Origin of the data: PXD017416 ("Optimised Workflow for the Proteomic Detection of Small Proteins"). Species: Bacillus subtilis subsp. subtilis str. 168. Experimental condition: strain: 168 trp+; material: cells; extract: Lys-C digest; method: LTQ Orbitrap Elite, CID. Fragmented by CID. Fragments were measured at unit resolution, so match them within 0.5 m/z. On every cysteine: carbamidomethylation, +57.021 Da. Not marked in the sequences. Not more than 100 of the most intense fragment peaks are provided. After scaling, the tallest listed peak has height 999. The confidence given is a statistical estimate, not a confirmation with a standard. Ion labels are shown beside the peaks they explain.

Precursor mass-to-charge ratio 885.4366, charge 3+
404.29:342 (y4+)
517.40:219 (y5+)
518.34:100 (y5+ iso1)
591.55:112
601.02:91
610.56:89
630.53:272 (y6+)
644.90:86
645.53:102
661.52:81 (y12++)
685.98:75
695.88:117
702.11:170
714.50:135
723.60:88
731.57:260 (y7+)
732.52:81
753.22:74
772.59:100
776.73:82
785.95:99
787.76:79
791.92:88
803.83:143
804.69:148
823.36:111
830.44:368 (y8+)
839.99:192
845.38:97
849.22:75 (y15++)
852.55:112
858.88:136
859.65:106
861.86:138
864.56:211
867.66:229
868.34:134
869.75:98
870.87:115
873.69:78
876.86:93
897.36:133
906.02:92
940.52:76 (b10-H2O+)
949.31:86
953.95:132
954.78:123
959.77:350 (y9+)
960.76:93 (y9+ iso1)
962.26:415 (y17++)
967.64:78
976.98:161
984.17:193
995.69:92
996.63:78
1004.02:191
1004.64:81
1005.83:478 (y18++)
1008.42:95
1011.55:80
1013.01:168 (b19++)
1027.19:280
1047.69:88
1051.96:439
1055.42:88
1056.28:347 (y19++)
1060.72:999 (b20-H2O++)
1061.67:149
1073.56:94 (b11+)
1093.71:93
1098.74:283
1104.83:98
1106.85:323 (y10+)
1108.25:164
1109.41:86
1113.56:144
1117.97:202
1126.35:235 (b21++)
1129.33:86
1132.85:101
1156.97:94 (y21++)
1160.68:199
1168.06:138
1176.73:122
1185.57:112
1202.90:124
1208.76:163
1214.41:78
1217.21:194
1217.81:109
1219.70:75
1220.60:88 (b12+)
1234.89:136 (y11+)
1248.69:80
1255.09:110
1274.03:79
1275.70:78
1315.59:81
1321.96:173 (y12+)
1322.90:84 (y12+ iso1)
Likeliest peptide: (+43.01)-ANGGSNTSPEDFLSQFEVTLLTVGK, 0.45